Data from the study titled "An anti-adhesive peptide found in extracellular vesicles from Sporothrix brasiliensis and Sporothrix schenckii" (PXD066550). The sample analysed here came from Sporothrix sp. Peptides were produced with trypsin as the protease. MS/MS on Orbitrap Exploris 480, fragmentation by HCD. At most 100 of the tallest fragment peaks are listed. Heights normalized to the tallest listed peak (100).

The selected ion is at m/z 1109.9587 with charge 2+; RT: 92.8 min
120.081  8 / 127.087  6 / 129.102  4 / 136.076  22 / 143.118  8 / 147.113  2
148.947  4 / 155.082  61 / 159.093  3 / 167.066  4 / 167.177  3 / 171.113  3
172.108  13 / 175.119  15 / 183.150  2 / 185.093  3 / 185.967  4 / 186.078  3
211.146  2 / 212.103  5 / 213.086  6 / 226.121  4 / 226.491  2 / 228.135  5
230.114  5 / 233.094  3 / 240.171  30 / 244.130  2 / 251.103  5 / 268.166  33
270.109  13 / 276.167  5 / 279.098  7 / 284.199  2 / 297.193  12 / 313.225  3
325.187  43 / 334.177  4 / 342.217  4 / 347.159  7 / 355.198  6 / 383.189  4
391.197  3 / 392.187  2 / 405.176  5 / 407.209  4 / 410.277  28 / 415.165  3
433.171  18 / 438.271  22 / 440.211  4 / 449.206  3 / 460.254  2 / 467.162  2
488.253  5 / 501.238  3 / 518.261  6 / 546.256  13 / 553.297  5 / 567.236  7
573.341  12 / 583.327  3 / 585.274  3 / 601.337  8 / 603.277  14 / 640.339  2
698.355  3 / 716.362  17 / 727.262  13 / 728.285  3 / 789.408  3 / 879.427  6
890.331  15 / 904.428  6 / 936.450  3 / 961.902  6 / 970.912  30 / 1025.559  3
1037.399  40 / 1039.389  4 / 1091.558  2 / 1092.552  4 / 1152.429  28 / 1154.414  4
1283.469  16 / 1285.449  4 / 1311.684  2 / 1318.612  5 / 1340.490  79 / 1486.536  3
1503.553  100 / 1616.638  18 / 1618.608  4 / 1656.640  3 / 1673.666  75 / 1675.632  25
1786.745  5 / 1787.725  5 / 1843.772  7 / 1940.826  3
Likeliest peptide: YDPGIGIYGMDFYC(+57.02)C(+57.02)MTR
Match probability: 0.99
Mods: carbamidomethylation on C14 and carbamidomethylation on C15; Mass error: +1.6 ppm; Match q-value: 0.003
Ion assignments:
175.119 → y1
276.167 → y2
407.209 → y3
567.236 → y4
727.262 → y5
890.331 → y6
1037.399 → y7
1152.429 → y8
1283.469 → y9
1340.490 → y10
1503.553 → y11
1616.638 → y12
1673.666 → y13
1786.745 → y14
1843.772 → y15
1940.826 → y16
970.912 → y16++
279.098 → b2
433.171 → b4
546.256 → b5
603.277 → b6
716.362 → b7
879.427 → b8
936.450 → b9
1486.536 → y11-NH3
1656.640 → y13-NH3
961.902 → y16-H2O++
415.165 → b4-H2O
698.355 → b7-H2O
251.103 → a2
405.176 → a4
518.261 → a5
127.087 → int PG-CO
143.118 → int GI-CO
155.082 → int PG
171.113 → int GI
185.093 → int DP-CO
213.086 → int DP
228.135 → int GIG
233.094 → int MT
268.166 → int PGI
270.109 → int DPG
284.199 → int IGI
325.187 → int PGIG
334.177 → int GIY
391.197 → int GIYG
438.271 → int PGIGI
467.162 → int YGMD
601.337 → int PGIGIY
120.081 → immonium F
136.076 → immonium Y